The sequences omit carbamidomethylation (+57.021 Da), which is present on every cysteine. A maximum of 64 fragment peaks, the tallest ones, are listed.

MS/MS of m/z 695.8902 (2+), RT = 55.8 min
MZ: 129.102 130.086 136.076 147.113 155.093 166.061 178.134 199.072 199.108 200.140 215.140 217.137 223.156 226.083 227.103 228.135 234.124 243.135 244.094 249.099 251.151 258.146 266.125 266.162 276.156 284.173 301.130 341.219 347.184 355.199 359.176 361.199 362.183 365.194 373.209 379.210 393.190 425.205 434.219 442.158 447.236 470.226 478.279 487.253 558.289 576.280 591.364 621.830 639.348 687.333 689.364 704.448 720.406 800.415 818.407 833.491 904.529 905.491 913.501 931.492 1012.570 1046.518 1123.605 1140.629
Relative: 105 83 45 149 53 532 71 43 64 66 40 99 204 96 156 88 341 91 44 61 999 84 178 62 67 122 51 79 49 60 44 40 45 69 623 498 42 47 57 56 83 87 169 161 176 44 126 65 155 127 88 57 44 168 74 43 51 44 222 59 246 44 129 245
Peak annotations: 129.10 -> y1-H2O | 130.09 -> y1-NH3 | 147.11 -> y1 | 199.11 -> internal PE-CO | 200.14 -> internal QV-CO | 215.14 -> internal LE-CO | 223.16 -> a2 | 227.10 -> internal PE | 228.14 -> internal QV | 243.14 -> internal LE | 251.15 -> b2 | 258.15 -> y2-H2O | 266.13 -> internal HQ | 276.16 -> y2 | 341.22 -> internal QVL | 355.20 -> y3-H2O | 361.20 -> b3-H2O | 362.18 -> b3-NH3 | 365.19 -> internal HQV | 373.21 -> y3 | 379.21 -> b3 | 470.23 -> y4-NH3 | 478.28 -> b4 | 487.25 -> y4 | 558.29 -> y5 | 591.36 -> b5 | 639.35 -> y11^2 | 687.33 -> y6 | 704.45 -> b6 | 800.42 -> y7 | 833.49 -> b7 | 904.53 -> b8 | 913.50 -> y8 | 1012.57 -> y9 | 1123.61 -> y10-NH3 | 1140.63 -> y10
Match: IHQVLLEANPEK
P(correct): 99%
Alternative assignments: none found
Elemental formula: C62H103N17O19; Precursor mass error: +3.0 ppm; Share of listed intensity explained: 71%; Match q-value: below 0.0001; Protein: Nickel ABC transporter, periplasmic nickel-binding protein (nikA, D5RAX1); Location: 469-480

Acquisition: Organism(s): Fusobacterium nucleatum subsp. nucleatum ATCC 23726. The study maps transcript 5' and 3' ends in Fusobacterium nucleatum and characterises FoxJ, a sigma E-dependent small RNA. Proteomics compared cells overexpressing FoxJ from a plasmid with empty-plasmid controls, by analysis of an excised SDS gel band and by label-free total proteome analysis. Sample conditions: strain: ATCC 23726; material: cells; genome: NZ_CP028109.1. Enzyme used for proteolysis: trypsin. Mass spectrometer: Orbitrap Fusion. Fragmentation method: HCD.